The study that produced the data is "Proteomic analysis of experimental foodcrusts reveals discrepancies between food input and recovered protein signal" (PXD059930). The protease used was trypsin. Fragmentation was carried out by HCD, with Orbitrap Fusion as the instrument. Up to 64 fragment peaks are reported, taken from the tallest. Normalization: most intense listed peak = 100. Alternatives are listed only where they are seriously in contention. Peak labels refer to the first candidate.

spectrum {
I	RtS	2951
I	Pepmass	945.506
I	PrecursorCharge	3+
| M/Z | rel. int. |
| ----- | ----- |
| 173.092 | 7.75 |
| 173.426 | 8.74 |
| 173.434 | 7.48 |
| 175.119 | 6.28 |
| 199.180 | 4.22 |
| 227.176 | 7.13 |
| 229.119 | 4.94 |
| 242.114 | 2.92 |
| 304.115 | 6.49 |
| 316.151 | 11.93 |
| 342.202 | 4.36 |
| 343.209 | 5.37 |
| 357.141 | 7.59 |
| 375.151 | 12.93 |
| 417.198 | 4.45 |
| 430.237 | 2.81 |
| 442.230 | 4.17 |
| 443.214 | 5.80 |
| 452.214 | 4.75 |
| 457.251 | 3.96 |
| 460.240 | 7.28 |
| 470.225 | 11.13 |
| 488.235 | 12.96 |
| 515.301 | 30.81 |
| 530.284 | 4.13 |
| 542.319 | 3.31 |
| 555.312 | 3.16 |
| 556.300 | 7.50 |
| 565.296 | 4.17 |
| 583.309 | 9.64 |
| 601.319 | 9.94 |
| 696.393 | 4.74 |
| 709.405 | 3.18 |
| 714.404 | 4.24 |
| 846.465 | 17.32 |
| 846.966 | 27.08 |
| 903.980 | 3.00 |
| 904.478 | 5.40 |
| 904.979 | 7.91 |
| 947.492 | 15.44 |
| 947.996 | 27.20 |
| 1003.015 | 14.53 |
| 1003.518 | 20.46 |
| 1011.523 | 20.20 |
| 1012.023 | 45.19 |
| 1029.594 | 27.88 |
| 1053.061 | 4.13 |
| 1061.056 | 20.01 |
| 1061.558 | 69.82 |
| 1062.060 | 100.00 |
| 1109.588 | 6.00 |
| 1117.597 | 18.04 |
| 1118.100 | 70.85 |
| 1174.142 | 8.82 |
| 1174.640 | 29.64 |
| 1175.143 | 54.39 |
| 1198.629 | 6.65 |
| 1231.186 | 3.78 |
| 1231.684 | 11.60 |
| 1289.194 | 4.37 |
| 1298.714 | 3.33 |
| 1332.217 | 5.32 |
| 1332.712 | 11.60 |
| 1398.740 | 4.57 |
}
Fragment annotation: 175.12 y1 | 343.21 y3 | 457.25 y4 | 1029.59 y9 | 515.30 y9^2+ | 846.47 y15^2+ | 903.98 y16^2+ | 947.49 y17^2+ | 1011.52 y18^2+ | 1061.06 y19^2+ | 1117.60 y20^2+ | 1174.14 y21^2+ | 173.09 b2 | 375.15 b4 | 488.24 b5 | 601.32 b6 | 714.40 b7 | 709.41 y6-NH3 | 1198.63 y11-NH3 | 1398.74 y13-NH3 | 1003.02 y18-NH3^2+ | 242.11 b3-H2O | 357.14 b4-H2O | 470.23 b5-H2O | 583.31 b6-H2O | 696.39 b7-H2O | 460.24 a5 | 304.12 int. TSD | 316.15 int. SDL | 342.20 int. DLL | 417.20 int. TSDL | 846.97 y15^2+ 13C | 904.48 y16^2+ 13C | 904.98 y16^2+ 13C2 | 948.00 y17^2+ 13C | 1003.52 y18-NH3^2+ 13C | 1012.02 y18^2+ 13C
Proposed peptides:
- ATSDLLLVQSDLYTVADGFVIRNPAR: 99%
Molecular formula: C126H204N34O40; Backbone bonds with an ion: 13 of 25; Protein: UTP--glucose-1-phosphate uridylyltransferase (BVRB_4g096640, A0A0J8BDJ4); Location: 368-393; Precursor neutral mass: 2833.496 Da